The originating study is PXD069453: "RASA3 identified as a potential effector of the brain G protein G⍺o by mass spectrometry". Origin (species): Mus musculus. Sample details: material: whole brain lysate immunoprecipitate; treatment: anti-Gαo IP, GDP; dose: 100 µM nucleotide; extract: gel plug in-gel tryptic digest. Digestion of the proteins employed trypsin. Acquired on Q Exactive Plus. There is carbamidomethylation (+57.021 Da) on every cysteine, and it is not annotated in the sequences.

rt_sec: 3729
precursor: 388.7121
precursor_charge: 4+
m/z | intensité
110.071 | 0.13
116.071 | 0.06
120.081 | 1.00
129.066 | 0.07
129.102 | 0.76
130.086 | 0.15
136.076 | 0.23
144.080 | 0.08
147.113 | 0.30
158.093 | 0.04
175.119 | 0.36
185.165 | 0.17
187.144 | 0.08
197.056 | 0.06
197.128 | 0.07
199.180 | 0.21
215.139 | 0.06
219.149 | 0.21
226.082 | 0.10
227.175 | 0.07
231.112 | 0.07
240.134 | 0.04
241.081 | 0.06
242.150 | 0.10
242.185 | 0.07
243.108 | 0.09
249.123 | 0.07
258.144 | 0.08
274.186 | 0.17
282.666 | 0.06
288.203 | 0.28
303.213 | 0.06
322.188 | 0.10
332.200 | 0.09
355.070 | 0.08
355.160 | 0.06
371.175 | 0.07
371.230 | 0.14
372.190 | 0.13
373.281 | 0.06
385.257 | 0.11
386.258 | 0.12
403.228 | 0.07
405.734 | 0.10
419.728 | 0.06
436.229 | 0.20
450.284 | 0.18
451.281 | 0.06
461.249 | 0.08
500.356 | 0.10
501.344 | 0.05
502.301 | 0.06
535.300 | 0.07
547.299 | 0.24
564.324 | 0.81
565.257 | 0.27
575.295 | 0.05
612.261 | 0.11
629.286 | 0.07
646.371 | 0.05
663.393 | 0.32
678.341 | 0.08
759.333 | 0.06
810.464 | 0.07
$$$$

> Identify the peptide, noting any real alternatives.
LKENQEFVNFRK
Confidence: very high, 99%

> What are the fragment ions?
- imm(F), 120.081
- y4, 564.324
- y1-H2O, 129.102
- y5, 663.393
- y1, 147.113
- y4-NH3, 547.299
- y3, 450.284
- y1-NH3, 130.086
- b3, 371.230
- internal KEN, 372.190
- y6^2+, 405.734
- y5^2+, 332.200
- y7-H2O^2+, 461.249
- y6, 810.464
- b2, 242.185
- y2, 303.213
- y4^2+, 282.666
- y5-NH3, 646.371